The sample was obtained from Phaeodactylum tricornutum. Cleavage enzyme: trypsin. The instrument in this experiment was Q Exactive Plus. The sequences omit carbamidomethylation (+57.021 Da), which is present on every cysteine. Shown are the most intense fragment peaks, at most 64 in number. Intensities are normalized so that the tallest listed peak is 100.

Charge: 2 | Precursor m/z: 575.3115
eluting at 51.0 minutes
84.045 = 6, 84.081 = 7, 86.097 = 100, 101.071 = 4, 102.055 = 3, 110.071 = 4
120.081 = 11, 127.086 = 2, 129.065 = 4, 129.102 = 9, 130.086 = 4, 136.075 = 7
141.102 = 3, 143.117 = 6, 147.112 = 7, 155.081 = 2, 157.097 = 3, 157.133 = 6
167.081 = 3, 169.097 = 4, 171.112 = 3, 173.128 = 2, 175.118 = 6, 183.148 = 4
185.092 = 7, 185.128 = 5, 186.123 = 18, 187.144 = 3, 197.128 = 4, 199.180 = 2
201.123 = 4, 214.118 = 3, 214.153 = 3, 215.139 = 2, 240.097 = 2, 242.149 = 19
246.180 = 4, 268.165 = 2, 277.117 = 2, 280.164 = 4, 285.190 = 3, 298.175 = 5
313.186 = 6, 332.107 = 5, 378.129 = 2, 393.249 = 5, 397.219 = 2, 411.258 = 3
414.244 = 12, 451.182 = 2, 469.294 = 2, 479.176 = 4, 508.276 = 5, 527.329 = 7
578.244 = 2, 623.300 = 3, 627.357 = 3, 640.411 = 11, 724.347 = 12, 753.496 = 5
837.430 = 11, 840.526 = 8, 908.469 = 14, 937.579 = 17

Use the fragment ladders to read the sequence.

The uncharged mass of the precursor at m/z 575.3115 (2+) is 1148.608 Da.

We read the y series from the C-terminus, starting from water plus a proton (19.018):
y1 147.112: +128.094 = K
y2 246.180: +99.068 = V
y3 393.249: +147.069 = F
y4 508.276: +115.027 = D
y5 623.300: +115.024 = D
y6 724.347: +101.047 = T
y7 837.430: +113.083 = L/I
y8 908.469: +71.039 = A
From the final y ion to the full peptide (MH+): 241.15 = tentatively L/I + Q, order unknown

b ladder as read from the N-terminus, with a proton (1.007) as the base:
b ion 129.065: +128.058 = tentatively Q, or A + G, order unknown
b ion 242.149: +113.084 = L/I
b ion 313.186: +71.037 = A

Sequence with mass gaps: <gap 128.058>LALTDDFVK. Read L as L or I.

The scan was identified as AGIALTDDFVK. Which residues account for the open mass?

The gap of 128.058 is AG, calculated 128.059.
The peptide's calculated mass is 1148.608 Da.

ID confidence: 0.99
Assignments: 84.08 -> immonium K-NH3; 86.10 -> immonium L/I; 101.07 -> a2; 120.08 -> immonium F; 129.07 -> b2; 129.10 -> y1-H2O; 130.09 -> y1-NH3; 143.12 -> int. GI-CO; 147.11 -> y1; 157.13 -> int. IA-CO; 171.11 -> int. GI; 185.13 -> int. IA; 187.14 -> int. LT-CO; 197.13 -> int. LT-H2O; 214.15 -> a3; 215.14 -> int. LT; 242.15 -> b3; 246.18 -> y2; 285.19 -> a4; 313.19 -> b4; 332.11 -> int. TDD; 378.13 -> int. DDF; 393.25 -> y3; 479.18 -> int. TDDF; 508.28 -> y4; 623.30 -> y5; 724.35 -> y6; 837.43 -> y7; 908.47 -> y8